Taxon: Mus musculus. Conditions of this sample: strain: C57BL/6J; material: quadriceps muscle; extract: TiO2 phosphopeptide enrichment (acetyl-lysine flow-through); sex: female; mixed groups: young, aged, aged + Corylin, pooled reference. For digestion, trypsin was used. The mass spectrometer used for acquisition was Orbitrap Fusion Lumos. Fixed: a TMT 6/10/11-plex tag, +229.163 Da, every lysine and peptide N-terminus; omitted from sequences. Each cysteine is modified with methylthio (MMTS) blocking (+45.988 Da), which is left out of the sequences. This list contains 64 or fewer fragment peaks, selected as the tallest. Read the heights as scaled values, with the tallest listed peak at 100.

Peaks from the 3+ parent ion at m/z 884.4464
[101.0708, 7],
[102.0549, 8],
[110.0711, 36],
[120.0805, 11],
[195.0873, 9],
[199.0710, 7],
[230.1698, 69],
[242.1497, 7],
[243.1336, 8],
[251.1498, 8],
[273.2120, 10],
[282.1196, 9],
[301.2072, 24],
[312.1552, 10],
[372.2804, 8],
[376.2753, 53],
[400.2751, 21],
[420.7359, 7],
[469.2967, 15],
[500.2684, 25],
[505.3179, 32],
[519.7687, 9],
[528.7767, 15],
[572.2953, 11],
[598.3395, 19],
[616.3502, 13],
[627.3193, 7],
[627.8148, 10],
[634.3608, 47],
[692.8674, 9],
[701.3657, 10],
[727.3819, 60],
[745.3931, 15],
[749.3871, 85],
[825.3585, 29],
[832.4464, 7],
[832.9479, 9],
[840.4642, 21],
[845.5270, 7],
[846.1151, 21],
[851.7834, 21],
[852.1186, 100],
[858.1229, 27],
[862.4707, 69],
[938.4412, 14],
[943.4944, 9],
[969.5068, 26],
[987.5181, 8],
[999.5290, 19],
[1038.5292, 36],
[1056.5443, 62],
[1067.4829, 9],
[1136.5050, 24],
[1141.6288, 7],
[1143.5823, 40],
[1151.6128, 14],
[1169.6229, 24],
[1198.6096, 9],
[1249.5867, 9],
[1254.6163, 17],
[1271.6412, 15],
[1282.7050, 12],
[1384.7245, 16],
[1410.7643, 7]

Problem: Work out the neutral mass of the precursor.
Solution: A neutral mass of 2650.317 Da follows from (m/z − 1.00728) × 3.

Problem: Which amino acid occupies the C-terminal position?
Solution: Lysine, symbol K.

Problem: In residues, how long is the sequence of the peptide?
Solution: Its length is 19 residues.

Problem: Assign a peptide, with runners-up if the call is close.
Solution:
1) AVS(+79.97)EEIESILQSGHLDEEK (confident, 99%)

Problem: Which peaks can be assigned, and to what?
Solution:
- 101.0708: imm(Q)
- 102.0549: imm(E)
- 110.0711: imm(H)
- 195.0873: internal GH
- 230.1698: tag ion
- 242.1497: internal LQ
- 243.1336: internal EI
- 251.1498: internal HL
- 273.2120: a1
- 282.1196: internal SGH
- 301.2072: b1
- 372.2804: a2
- 376.2753: y1
- 400.2751: b2
- 469.2967: b3-H3PO4
- 500.2684: y6²⁺
- 505.3179: y2
- 519.7687: y7-H2O²⁺
- 528.7767: y7²⁺
- 572.2953: y8²⁺
- 598.3395: b4-H3PO4
- 616.3502: y3-H2O
- 627.3193: y9-H2O²⁺
- 627.8148: y9-NH3²⁺
- 634.3608: y3
- 692.8674: y10²⁺
- 727.3819: b5-H3PO4
- 749.3871: y4
- 825.3585: b5
- 840.4642: b6-H3PO4
- 851.7834: precursor-H3PO4³⁺
- 862.4707: y5
- 938.4412: b6
- 969.5068: b7-H3PO4
- 999.5290: y6
- 1056.5443: y7
- 1067.4829: b7
- 1136.5050: b8-H2O
- 1143.5823: y8
- 1169.6229: b9-H3PO4
- 1249.5867: b9-H2O
- 1254.6163: y9-NH3
- 1271.6412: y9
- 1282.7050: b10-H3PO4
- 1384.7245: y10
- 1410.7643: b11-H3PO4

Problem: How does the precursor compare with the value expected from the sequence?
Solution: Compared with the calculated m/z (884.4454), the error amounts to +1.1 ppm.

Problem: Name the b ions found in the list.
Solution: b1, b2, b5, b6 and b7.

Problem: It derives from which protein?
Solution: Secernin-3 (Scrn3, Q3TMH2), residues 378 to 396.

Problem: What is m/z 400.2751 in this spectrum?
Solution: That peak, m/z 400.2751, is b2: the first 2 residues (AV), charge 1+.